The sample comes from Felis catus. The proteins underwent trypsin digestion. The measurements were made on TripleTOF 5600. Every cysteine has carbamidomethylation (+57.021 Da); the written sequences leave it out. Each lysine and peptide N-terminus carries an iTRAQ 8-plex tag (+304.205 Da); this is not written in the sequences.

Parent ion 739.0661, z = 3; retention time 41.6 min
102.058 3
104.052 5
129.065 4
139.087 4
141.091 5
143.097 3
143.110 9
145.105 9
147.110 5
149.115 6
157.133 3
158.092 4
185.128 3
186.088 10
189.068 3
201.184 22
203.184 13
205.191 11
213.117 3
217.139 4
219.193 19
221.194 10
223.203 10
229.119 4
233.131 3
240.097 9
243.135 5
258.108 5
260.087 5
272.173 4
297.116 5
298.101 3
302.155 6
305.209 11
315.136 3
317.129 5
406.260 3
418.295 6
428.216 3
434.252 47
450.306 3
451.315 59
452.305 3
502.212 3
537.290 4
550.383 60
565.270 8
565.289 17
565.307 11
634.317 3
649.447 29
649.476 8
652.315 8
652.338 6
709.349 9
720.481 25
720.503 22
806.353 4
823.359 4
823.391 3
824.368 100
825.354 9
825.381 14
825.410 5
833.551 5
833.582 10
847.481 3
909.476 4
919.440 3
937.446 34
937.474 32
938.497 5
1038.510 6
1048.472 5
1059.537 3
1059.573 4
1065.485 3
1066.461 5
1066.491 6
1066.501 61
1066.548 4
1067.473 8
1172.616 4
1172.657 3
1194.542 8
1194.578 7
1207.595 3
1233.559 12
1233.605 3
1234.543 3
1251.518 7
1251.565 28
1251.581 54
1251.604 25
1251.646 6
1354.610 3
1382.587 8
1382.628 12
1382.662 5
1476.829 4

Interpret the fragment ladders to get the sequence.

Precursor (3+) at m/z 739.0661: neutral mass 2214.176 Da.

For the y series, read from the C-terminus and start from water plus a proton (19.018):
y1 451.315: +432.297 = K(+304.21)
y2 550.383: +99.068 = V
y3 649.447: +99.064 = V
y4 720.503: +71.056 = A
y5 833.582: +113.079 = L/I
The whole peptide (MH+) lies 1381.60 above the last y ion, matching a stretch that the mass alone does not identify

b ladder, starting at 1.007 for a proton, read from the N-terminus:
b1 434.252: +433.245 = E with the terminal +304.21
b2 565.289: +131.037 = M
b3 652.338: +87.049 = S
b4 709.349: +57.011 = G
b5 824.368: +115.019 = D
b7 1066.501: +242.133 = a gap that could be E + L/I
b8 1194.578: +128.077 = Q
b9 1251.581: +57.003 = G
b10 1382.628: +131.047 = M

The steps fix EMSGD[242.133]QGMLAVVK, where a mass stands for residues that they leave open. Read L as L or I.

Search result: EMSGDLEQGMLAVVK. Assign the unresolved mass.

LE accounts for the 242.133 gap (calc. 242.127).
The whole peptide comes to 2214.185 Da, against 2214.176 measured.

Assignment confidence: high
Assignments: 104.052: imm(M), 157.133: internal LA-CO, 158.092: internal QG-CO, 185.128: internal LA, 186.088: internal QG, 189.068: internal GM, 229.119: internal DL, 240.097: internal EQ-H2O, 243.135: internal LE, 258.108: internal EQ, 260.087: internal SGD, 302.155: internal GML, 317.129: internal QGM, 406.260: a1, 428.216: internal LEQG, 434.252: b1, 451.315: y1, 550.383: y2, 565.289: b2, 634.317: b3-H2O, 649.447: y3, 652.338: b3, 709.349: b4, 720.503: y4, 806.353: b5-H2O, 824.368: b5, 833.582: y5, 919.440: b6-H2O, 937.474: b6, 1038.510: a7, 1048.472: b7-H2O, 1066.501: b7, 1194.578: b8, 1233.559: b9-H2O, 1234.543: b9-NH3, 1251.581: b9, 1382.628: b10